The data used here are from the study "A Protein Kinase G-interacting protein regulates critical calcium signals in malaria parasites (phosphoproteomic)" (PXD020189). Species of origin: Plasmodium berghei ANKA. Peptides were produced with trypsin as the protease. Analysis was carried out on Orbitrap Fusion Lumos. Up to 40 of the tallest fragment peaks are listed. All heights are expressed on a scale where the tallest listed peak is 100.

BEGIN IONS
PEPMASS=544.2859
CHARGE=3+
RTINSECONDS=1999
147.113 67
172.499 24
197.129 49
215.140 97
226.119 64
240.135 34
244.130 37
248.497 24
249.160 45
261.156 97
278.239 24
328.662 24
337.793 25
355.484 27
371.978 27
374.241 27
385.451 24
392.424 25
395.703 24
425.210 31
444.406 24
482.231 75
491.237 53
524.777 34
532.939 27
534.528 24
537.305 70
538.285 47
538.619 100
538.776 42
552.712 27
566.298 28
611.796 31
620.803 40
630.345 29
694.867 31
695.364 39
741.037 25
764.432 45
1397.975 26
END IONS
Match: ELEKTEHNIYINK (99%)
Precursor error: -0.2 ppm
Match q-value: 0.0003
Species: Plasmodium berghei
Residues whose order the peaks leave open: E1-L2, T5-H7
Peak assignments: 147.11 = y1+; 215.14 = a2+; 244.13 = y2-NH3+; 261.16 = y2+; 374.24 = y3+; 425.21 = b7-H2O++; 482.23 = b8-H2O++; 491.24 = b8++; 537.31 = y4+; 538.29 = prec-H2O+++; 538.62 = prec-NH3+++; 538.78 = b9-H2O++; 566.30 = y9++; 620.80 = b10-NH3++; 630.35 = y10++; 694.87 = y11++; 695.36 = y11++ M+1; 764.43 = y6+